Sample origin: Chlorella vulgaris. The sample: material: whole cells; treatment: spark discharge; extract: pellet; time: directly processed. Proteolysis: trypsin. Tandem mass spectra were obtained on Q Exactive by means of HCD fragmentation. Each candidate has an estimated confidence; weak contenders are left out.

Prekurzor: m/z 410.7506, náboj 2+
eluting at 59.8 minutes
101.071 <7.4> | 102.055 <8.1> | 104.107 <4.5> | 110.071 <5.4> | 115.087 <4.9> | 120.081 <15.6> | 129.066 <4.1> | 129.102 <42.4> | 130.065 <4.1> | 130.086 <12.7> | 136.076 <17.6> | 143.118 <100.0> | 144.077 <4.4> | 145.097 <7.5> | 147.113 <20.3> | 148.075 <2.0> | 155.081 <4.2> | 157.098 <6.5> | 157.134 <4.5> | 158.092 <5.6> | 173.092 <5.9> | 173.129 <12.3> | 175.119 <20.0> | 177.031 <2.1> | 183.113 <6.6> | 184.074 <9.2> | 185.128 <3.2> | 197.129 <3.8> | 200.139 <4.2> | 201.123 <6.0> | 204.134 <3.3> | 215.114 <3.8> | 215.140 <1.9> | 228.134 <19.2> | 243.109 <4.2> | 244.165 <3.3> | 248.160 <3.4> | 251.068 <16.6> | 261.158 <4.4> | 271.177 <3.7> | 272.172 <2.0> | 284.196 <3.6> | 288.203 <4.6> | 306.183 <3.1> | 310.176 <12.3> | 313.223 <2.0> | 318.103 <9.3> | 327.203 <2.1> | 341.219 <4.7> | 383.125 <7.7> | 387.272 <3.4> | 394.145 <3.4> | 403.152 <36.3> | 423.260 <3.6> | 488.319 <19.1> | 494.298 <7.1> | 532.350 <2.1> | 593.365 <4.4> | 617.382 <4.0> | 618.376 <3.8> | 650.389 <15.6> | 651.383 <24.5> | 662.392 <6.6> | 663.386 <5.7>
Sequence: (cam)-LGVALYK (confidence 85%)
Modifications: carbamidomethylation on the N-terminus; Mass error: +1.5 ppm; Residues the ladder does not order: none
Fragment annotation:
101.071 <7.4> n/a | 102.055 <8.1> n/a | 104.107 <4.5> n/a | 110.071 <5.4> n/a | 115.087 <4.9> n/a | 120.081 <15.6> n/a | 129.066 <4.1> n/a | 129.102 <42.4> y1-H2O | 130.065 <4.1> n/a | 130.086 <12.7> y1-NH3 | 136.076 <17.6> imm Y | 143.118 <100.0> a1 | 144.077 <4.4> n/a | 145.097 <7.5> n/a | 147.113 <20.3> y1 | 148.075 <2.0> n/a | 155.081 <4.2> n/a | 157.098 <6.5> n/a | 157.134 <4.5> n/a | 158.092 <5.6> n/a | 173.092 <5.9> n/a | 173.129 <12.3> n/a | 175.119 <20.0> n/a | 177.031 <2.1> n/a | 183.113 <6.6> n/a | 184.074 <9.2> n/a | 185.128 <3.2> n/a | 197.129 <3.8> n/a | 200.139 <4.2> a2 | 201.123 <6.0> n/a | 204.134 <3.3> n/a | 215.114 <3.8> n/a | 215.140 <1.9> n/a | 228.134 <19.2> b2 | 243.109 <4.2> n/a | 244.165 <3.3> n/a | 248.160 <3.4> n/a | 251.068 <16.6> n/a | 261.158 <4.4> n/a | 271.177 <3.7> n/a | 272.172 <2.0> n/a | 284.196 <3.6> int VAL | 288.203 <4.6> n/a | 306.183 <3.1> n/a | 310.176 <12.3> y2 | 313.223 <2.0> n/a | 318.103 <9.3> n/a | 327.203 <2.1> b3 | 341.219 <4.7> int GVAL | 383.125 <7.7> n/a | 387.272 <3.4> n/a | 394.145 <3.4> n/a | 403.152 <36.3> n/a | 423.260 <3.6> y3 | 488.319 <19.1> n/a | 494.298 <7.1> y4 | 532.350 <2.1> n/a | 593.365 <4.4> y5 | 617.382 <4.0> n/a | 618.376 <3.8> n/a | 650.389 <15.6> y6 | 651.383 <24.5> n/a | 662.392 <6.6> n/a | 663.386 <5.7> n/a